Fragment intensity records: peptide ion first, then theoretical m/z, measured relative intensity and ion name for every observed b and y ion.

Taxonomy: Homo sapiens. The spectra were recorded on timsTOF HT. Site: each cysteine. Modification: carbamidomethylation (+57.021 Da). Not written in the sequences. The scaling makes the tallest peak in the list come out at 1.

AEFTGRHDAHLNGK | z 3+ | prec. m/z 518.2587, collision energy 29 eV
318.177 0.69 (y3)
431.261 0.44 (y4)
552.786 0.60 (y10(2+))
561.757 0.64 (b10(2+))
603.310 1.00 (y11(2+))
639.357 0.74 (y6)
676.845 0.83 (y12(2+))
741.366 0.84 (y13(2+))
754.384 0.69 (y7)
891.443 0.52 (y8)
914.411 0.51 (b8)
985.449 0.79 (b9)

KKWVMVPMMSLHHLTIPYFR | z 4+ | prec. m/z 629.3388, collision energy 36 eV
291.655 0.92 (y4(2+))
443.277 0.58 (b3)
523.793 0.95 (y8(2+))
542.345 0.39 (b4)
566.297 0.45 (b9(2+))
582.303 0.73 (y4)
648.864 0.63 (y10(2+))
673.385 0.84 (b5)
692.380 0.72 (y11(2+))
695.388 0.35 (y5)
757.900 0.62 (y12(2+))
772.454 1.00 (b6)
796.435 0.35 (y6)
803.414 0.34 (b13(2+))
823.421 0.61 (y13(2+))
871.947 0.69 (y14(2+))
909.519 0.45 (y7)
1000.547 0.39 (b8)
1046.578 0.35 (y8)
1183.637 0.35 (y9)
1296.721 0.27 (y10)
1468.763 0.36 (b12)

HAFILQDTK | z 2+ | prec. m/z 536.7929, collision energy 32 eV
209.103 0.16 (b2)
248.160 0.41 (y2)
356.172 1.00 (b3)
363.187 0.26 (y3)
469.256 0.51 (b4)
491.246 0.28 (y4)
582.340 0.36 (b5)
604.330 0.26 (y5)
710.398 0.37 (b6)
717.414 0.33 (y6)
825.425 0.35 (b7)
864.483 0.48 (y7)
926.473 0.16 (b8)
935.520 0.45 (y8)

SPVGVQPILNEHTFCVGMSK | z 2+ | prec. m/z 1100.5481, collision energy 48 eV
422.207 1.00 (y4)
440.250 0.85 (b5)
568.309 0.51 (b6)
828.374 0.99 (y7)
929.422 0.76 (y8)
1066.481 0.49 (y9)
1372.722 0.57 (b13)
1422.650 0.87 (y12)

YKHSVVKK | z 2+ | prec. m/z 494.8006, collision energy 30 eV
275.208 0.88 (y2)
374.276 0.34 (y3)
516.257 1.00 (b4)
560.377 0.63 (y5)
615.325 0.52 (b5)
697.436 0.47 (y6)
825.531 0.85 (y7)

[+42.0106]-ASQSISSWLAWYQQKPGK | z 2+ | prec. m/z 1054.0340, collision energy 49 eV
301.187 0.45 (y3)
429.282 0.58 (y4)
557.341 0.99 (y5)
616.294 0.71 (b6)
685.399 0.51 (y6)
703.326 1.00 (b7)
848.462 0.41 (y7)
889.405 0.52 (b8)
1002.489 0.84 (b9)
1034.542 0.89 (y8)
1073.526 0.64 (b10)
1105.579 0.40 (y9)
1218.663 0.71 (y10)
1259.605 0.95 (b11)
1404.742 0.45 (y11)

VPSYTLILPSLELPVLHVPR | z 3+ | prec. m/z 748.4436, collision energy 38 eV
272.172 0.21 (y2)
284.160 0.19 (b3)
311.195 0.29 (y5(2+))
371.240 0.41 (y3)
409.256 0.46 (y7(2+))
447.224 0.31 (b4)
465.798 0.07 (y8(2+))
508.299 0.23 (y4)
530.319 0.19 (y9(2+))
548.271 0.08 (b5)
586.861 0.17 (y10(2+))
621.383 0.32 (y5)
630.377 0.15 (y11(2+))
661.356 0.42 (b6)
678.904 0.48 (y12(2+))
720.452 0.12 (y6)
735.446 0.38 (y13(2+))
774.440 0.45 (b7)
791.988 0.36 (y14(2+))
817.504 1.00 (y7)
848.530 0.10 (y15(2+))
887.524 0.33 (b8)
899.053 0.18 (y16(2+))
930.588 0.41 (y8)
937.045 0.20 (b17(2+))
980.585 0.14 (y17(2+))
984.576 0.10 (b9)
986.580 0.12 (b18(2+))
1024.101 0.14 (y18(2+))
1059.631 0.15 (y9)
1071.609 0.13 (b10)
1072.628 0.12 (y19(2+))
1172.715 0.18 (y10)
1184.693 0.14 (b11)
1259.747 0.23 (y11)
1313.735 0.13 (b12)
1356.800 0.19 (y12)
1469.884 0.15 (y13)

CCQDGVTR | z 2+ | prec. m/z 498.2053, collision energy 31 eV
276.167 0.58 (y2)
321.069 0.38 (b2)
375.235 0.23 (y3)
432.257 0.59 (y4)
449.127 0.24 (b3)
547.283 0.86 (y5)
564.154 0.35 (b4)
675.342 1.00 (y6)
835.373 0.27 (y7)

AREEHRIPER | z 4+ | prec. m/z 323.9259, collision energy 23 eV
201.111 0.16 (y3(2+))
228.146 0.38 (b2)
304.162 0.24 (y2)
312.148 0.57 (b5(2+))
335.703 0.47 (y5(2+))
357.188 0.51 (b3)
390.199 0.74 (b6(2+))
401.214 0.43 (y3)
404.233 0.48 (y6(2+))
446.741 0.47 (b7(2+))
468.754 0.41 (y7(2+))
486.231 0.24 (b4)
514.298 1.00 (y4)
533.275 0.47 (y8(2+))
623.290 0.31 (b5)

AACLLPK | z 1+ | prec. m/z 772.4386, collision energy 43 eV
244.166 0.63 (y2)
303.112 0.60 (b3)
357.250 1.00 (y3)
416.196 0.82 (b4)
529.280 0.96 (b5)

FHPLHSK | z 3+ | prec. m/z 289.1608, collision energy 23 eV
234.145 0.53 (y2)
285.135 0.86 (b2)
371.204 1.00 (y3)
484.288 0.85 (y4)
495.271 0.47 (b4)
581.341 0.63 (y5)

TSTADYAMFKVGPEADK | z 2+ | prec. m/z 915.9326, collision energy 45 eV
476.199 0.95 (b5)
559.272 0.80 (y5)
616.294 0.56 (y6)
639.262 0.72 (b6)
710.299 0.72 (b7)
715.362 0.60 (y7)
841.340 0.38 (b8)
843.457 1.00 (y8)
988.408 0.36 (b9)
990.525 0.45 (y9)
1116.503 0.53 (b10)
1121.566 0.98 (y10)
1192.603 0.85 (y11)
1215.571 0.65 (b11)
1272.593 0.57 (b12)
1355.666 0.60 (y12)
1470.693 0.48 (y13)
1498.688 0.31 (b14)
1541.730 0.35 (y14)